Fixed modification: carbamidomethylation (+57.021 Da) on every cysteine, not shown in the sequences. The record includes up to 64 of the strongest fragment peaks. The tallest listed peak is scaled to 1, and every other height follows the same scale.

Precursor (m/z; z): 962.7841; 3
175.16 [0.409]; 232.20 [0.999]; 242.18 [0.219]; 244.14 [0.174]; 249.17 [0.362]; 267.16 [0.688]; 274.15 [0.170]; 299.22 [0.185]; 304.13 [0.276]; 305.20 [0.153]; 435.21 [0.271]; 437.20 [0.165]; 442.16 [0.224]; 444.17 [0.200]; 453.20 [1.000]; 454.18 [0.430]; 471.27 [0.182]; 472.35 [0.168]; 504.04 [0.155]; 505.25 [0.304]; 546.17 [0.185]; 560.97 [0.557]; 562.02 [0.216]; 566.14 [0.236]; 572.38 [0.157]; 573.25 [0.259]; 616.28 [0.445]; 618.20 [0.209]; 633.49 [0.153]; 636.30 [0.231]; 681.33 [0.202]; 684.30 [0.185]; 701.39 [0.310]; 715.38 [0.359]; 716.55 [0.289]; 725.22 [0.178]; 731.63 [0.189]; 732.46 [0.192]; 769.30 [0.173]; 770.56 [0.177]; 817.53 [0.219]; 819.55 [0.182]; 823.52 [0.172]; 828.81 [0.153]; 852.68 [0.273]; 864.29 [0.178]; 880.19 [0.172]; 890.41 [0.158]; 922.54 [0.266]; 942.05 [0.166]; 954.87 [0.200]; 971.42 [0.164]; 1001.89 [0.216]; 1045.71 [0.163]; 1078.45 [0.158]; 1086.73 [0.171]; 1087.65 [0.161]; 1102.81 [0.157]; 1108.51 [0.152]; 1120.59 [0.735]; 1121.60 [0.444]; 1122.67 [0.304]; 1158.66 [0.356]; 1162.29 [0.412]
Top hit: EHWLPAHFTGDSSAVMPGNHVATPDGR
Reliability: good
Modifications: none
Calculated mass: 2885.3304 Da
Precursor error: +0.0 ppm
Explained intensity: 37%
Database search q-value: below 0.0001
Precursor neutral mass: 2885.330 Da
Order not shown by the fragments: E1-H2, L4-M16, P17-H20, A22-T23, P24-D25
Marked peaks: 175.16 y(1) | 232.20 y(2) | 249.17 b(2)-H2O | 267.16 b(2) | 435.21 b(3)-H2O | 444.17 y(4) | 453.20 b(3) | 616.28 y(6) | 715.38 y(7) | 1086.73 b(20)(2+) | 1120.59 y(11) | 1121.60 y(11) 13C | 1158.66 b(10)-H2O

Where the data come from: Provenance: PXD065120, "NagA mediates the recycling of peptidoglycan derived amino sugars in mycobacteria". The sample originates from Mycolicibacterium smegmatis. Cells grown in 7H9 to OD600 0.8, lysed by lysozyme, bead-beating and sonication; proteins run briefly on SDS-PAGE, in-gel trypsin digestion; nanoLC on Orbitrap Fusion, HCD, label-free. Conditions of this sample: material: whole cells; medium: Middlebrook 7H9; time: mid-exponential phase (OD600 0.8); genotype: wild type. The digest was prepared with trypsin. Instrument | Orbitrap Fusion. Fragments were measured at unit resolution, so match them within 0.5 m/z.